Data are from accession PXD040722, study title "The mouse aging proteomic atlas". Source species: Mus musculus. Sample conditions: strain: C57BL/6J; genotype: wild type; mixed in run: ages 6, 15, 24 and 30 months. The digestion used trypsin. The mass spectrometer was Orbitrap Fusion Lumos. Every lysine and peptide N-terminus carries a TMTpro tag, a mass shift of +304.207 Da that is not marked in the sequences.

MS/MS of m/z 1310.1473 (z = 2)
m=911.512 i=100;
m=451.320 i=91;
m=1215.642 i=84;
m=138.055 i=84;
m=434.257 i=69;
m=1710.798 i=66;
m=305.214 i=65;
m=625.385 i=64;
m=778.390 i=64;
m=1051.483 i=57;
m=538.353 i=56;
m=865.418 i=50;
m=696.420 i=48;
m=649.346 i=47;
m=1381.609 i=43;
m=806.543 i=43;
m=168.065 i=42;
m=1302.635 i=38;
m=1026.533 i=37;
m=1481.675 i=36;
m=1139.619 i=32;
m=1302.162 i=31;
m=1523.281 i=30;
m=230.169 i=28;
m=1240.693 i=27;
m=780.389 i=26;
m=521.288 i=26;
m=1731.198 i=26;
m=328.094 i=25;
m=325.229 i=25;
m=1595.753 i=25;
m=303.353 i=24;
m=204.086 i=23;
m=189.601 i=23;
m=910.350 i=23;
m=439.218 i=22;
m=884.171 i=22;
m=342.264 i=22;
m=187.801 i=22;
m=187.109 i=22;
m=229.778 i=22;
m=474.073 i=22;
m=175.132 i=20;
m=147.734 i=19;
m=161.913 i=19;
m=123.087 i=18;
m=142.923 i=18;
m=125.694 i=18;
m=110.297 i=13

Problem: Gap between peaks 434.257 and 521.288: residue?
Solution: Here the gap is 87.031, a match for serine (S) with its residue mass of 87.032.

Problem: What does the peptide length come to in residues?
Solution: Its length is 19 residues.

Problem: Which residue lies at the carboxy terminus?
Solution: Lysine [K].

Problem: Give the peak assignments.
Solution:
451.320  y1
538.353  y2
625.385  y3
696.420  y4
911.512  y6
1026.533  y7
1139.619  y8
434.257  b1
521.288  b2
649.346  b3
778.390  b4
865.418  b5
1051.483  b7
1381.609  b10
305.214  cleaved tag

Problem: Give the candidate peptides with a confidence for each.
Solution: ESQESADQSDVIDSQASSK
Reliability: 0.99